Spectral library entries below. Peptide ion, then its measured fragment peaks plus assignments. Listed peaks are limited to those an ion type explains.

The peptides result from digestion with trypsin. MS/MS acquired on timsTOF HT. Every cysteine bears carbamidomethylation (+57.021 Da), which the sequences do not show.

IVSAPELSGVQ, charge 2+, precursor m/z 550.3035
300.194 Th / 26 [b3]
340.187 Th / 69 [int. PEL]
353.220 Th / 47 [b4-H2O]
357.212 Th / 19 [int. LSGV]
371.228 Th / 41 [b4]
390.202 Th / 35 [y4]
427.216 Th / 41 [int. PELS]
484.242 Th / 69 [int. PELSG]
503.278 Th / 19 [y5]
583.308 Th / 94 [int. PELSGV]
597.324 Th / 62 [b6]
692.395 Th / 23 [b7-H2O]
710.412 Th / 38 [b7]
729.380 Th / 100 [y7]
779.432 Th / 43 [b8-H2O]
836.449 Th / 70 [b9-H2O]
854.463 Th / 74 [b9]
887.445 Th / 51 [y9]
953.528 Th / 47 [b10]
Assignment confidence: 0.99

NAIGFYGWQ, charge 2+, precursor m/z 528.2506
299.173 Th / 40 [b3]
316.129 Th / 51 [y2-NH3]
333.158 Th / 80 [y2]
356.192 Th / 64 [b4]
390.179 Th / 53 [y3]
425.183 Th / 46 [int. GFYG]
503.263 Th / 60 [b5]
553.247 Th / 88 [y4]
700.321 Th / 31 [y5]
706.314 Th / 100 [b7-NH3]
723.339 Th / 70 [b7]
757.340 Th / 52 [y6]
870.424 Th / 34 [y7]
Assignment confidence: 0.99

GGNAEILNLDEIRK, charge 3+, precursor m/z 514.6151
444.254 Th / 23 [y7^2]
500.794 Th / 23 [y8^2]
612.848 Th / 18 [y10-H2O^2]
621.852 Th / 11 [y10^2]
648.857 Th / 10 [y11-NH3^2]
657.380 Th / 53 [y11^2]
660.371 Th / 22 [y5]
870.458 Th / 11 [y7-NH3]
887.492 Th / 48 [y7]
1113.661 Th / 100 [y9]
1224.707 Th / 34 [y10-H2O]
1242.717 Th / 33 [y10]
1427.792 Th / 24 [y12]
Assignment confidence: 0.99

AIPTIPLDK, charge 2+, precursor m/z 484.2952
294.179 Th / 2 [int. IPT-H2O]
312.193 Th / 2 [int. IPT]
326.174 Th / 2 [int. PLD]
454.264 Th / 1 [y4-H2O]
472.276 Th / 28 [y4]
585.362 Th / 14 [y5]
686.410 Th / 17 [y6]
765.444 Th / 1 [y7-H2O]
783.464 Th / 100 [y7]
Assignment confidence: 0.99

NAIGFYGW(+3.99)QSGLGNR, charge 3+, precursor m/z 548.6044
299.168 Th / 4 [b3]
346.185 Th / 21 [y3]
356.192 Th / 5 [b4]
411.163 Th / 4 [int. YGW(+3.99)]
459.270 Th / 12 [y4]
503.259 Th / 13 [b5]
516.290 Th / 44 [y5]
571.270 Th / 5 [y10^2]
603.321 Th / 100 [y6]
649.304 Th / 6 [b6-NH3]
664.309 Th / 6 [y12-H2O^2]
673.321 Th / 4 [y12^2]
706.328 Th / 5 [b7-NH3]
714.359 Th / 4 [y7-NH3]
723.359 Th / 4 [b7]
731.380 Th / 52 [y7]
903.436 Th / 8 [y8-H2O]
913.418 Th / 4 [b8]
921.454 Th / 13 [y8]
960.465 Th / 9 [y9-H2O]
961.447 Th / 5 [y9-NH3]
978.471 Th / 20 [y9]
1123.527 Th / 10 [y10-H2O]
1270.604 Th / 8 [y11-H2O]
1441.704 Th / 8 [y13-NH3]
Assignment confidence: 0.90